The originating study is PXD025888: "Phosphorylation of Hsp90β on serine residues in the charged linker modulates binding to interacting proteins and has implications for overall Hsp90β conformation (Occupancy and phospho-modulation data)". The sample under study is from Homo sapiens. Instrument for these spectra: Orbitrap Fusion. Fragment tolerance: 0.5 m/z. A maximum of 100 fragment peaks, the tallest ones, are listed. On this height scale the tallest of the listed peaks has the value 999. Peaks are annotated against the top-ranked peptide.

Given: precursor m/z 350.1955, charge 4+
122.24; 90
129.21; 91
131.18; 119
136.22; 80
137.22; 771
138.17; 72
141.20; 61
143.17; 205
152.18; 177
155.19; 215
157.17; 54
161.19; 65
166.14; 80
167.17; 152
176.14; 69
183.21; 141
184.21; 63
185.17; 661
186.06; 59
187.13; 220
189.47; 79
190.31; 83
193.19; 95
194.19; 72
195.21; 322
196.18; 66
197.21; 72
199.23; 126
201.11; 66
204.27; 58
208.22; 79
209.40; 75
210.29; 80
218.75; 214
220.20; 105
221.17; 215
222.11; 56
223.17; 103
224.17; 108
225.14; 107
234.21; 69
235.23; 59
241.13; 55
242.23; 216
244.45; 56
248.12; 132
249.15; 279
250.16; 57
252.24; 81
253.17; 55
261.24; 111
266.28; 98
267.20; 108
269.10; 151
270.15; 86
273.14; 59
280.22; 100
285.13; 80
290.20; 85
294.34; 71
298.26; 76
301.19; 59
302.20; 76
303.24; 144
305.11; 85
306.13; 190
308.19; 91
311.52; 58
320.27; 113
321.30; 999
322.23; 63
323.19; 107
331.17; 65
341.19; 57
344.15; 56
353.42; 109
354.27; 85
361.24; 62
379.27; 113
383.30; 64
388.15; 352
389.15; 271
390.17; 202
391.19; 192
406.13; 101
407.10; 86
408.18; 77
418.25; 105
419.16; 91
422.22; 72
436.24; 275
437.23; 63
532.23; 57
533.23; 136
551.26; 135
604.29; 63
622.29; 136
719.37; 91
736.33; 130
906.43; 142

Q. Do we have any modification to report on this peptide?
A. Yes, as follows: a heavy SILAC label on K11 and a heavy SILAC label on R12.

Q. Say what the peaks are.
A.
mz,ion
185.17,y1
321.30,y2
436.24,y3
218.75,y3^2
551.26,y4
622.29,y5
736.33,y6
906.43,y8
418.25,y3-H2O
533.23,y4-H2O
604.29,y5-H2O
532.23,b5-NH3
437.23,y3 iso1

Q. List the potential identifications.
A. LLQHGINADDK(+8)R(+10)
Confidence: 99%